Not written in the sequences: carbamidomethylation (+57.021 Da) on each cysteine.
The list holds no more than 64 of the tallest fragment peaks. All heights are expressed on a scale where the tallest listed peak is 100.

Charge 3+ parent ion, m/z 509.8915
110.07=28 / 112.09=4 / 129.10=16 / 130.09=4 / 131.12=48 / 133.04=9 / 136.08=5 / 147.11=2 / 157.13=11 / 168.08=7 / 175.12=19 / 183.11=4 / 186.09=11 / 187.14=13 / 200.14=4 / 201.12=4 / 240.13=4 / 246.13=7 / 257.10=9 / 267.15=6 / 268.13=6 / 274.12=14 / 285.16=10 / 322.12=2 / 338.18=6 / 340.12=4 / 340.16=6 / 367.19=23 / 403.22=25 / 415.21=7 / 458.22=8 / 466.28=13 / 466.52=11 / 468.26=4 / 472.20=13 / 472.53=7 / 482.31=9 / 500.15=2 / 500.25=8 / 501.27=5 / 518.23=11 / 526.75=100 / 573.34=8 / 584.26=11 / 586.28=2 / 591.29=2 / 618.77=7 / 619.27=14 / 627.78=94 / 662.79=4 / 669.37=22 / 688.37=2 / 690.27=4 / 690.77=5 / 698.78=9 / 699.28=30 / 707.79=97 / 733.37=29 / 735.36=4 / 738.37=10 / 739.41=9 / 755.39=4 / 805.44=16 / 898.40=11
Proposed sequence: LCSDHCFNRYR, 0.99
Mods: only the fixed ones; Theoretical neutral mass: 1526.6507 Da; Matched intensity: 56%; Protein: Zinc finger MYM-type protein 2 (ZMYM2, Q9UBW7); Protein positions: 447-457; Observed mass: 1526.653 Da
Marked peaks: imm(H) 110.07, imm(R-NH3) 112.09, imm(C(cam)) 133.04, imm(Y) 136.08, y1+ 175.12, a2+ 246.13, b2+ 274.12, internal SDH-H2O 322.12, y2+ 338.18, internal SDH 340.12, y6++ 458.22, internal CSDH 500.15, y7-NH3++ 518.23, y7++ 526.75, y8++ 584.26, y9-H2O++ 618.77, y9-NH3++ 619.27, y9++ 627.78, y10-H2O++ 698.78, y10-NH3++ 699.28, y10++ 707.79, y5-NH3+ 738.37, y5+ 755.39, y6-NH3+ 898.40

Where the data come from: The biological source of the sample is Homo sapiens. Conditions of this sample: strain: U2OS; treatment: untreated; time: 0 h; extract: His10-SUMO-2 conjugate purification (denaturing). Digested with trypsin. Fragmentation type: HCD.